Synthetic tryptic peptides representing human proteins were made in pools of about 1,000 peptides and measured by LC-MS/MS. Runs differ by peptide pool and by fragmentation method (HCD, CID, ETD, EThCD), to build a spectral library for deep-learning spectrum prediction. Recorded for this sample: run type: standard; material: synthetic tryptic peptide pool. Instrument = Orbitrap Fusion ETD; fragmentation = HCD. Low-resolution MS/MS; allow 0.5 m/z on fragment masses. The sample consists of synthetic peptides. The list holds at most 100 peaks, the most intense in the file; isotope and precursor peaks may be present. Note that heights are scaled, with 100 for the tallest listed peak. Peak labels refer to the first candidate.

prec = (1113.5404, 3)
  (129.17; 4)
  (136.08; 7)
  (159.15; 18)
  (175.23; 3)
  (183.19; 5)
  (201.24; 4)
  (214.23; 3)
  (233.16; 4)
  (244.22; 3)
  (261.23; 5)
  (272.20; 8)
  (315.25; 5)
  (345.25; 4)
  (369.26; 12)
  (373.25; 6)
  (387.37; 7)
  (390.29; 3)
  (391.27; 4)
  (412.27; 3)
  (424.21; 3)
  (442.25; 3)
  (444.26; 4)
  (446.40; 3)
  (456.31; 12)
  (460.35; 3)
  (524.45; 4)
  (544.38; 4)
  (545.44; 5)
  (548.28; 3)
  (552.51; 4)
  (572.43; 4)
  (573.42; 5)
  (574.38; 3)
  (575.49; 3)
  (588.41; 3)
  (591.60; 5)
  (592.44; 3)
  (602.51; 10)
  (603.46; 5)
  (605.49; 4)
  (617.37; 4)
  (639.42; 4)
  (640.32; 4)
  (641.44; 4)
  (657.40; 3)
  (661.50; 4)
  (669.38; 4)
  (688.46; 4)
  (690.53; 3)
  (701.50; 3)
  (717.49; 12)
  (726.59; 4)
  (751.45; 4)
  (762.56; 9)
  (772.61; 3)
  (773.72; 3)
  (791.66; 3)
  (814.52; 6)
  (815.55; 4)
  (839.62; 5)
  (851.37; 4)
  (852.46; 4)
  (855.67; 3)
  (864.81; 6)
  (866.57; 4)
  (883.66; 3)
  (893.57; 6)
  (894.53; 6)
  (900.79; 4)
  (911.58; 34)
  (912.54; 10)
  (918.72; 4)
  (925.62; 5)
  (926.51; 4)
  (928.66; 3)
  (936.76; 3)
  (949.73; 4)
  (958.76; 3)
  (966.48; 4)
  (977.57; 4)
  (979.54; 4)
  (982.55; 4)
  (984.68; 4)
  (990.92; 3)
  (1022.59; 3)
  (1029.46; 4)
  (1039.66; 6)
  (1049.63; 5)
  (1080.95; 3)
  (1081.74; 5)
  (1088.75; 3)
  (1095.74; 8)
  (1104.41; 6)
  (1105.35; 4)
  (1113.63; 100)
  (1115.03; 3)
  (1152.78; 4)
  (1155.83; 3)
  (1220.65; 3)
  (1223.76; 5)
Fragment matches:
mz,ion
159.15,imm. W
175.23,y1+
183.19,b2-H2O+
201.24,b2+
244.22,y2-H2O+
315.25,y3-H2O+
369.26,b3-H2O+
387.37,b3+
446.40,y4+
456.31,y9++
545.44,y5+
573.42,b4+
602.51,y6+
603.46,y6+ iso1
701.50,b5+
717.49,y7+
814.52,y8+
839.62,y16++
893.57,y9-H2O+
911.58,y9+
912.54,y9+ iso1
1022.59,y10-NH3+
1039.66,y10+
1152.78,y11+
1155.83,y21++
1223.76,y12+
Best match: LSWWQAQESC(cam)EQQFGHLALQPPDGVLASR, confident
PTMs: carbamidomethylation on C10 | Calculated monoisotopic mass: 3337.5938 Da | Explained intensity: 33% | Backbone bonds with an ion: 16 of 28 | Measured neutral mass: 3337.599 Da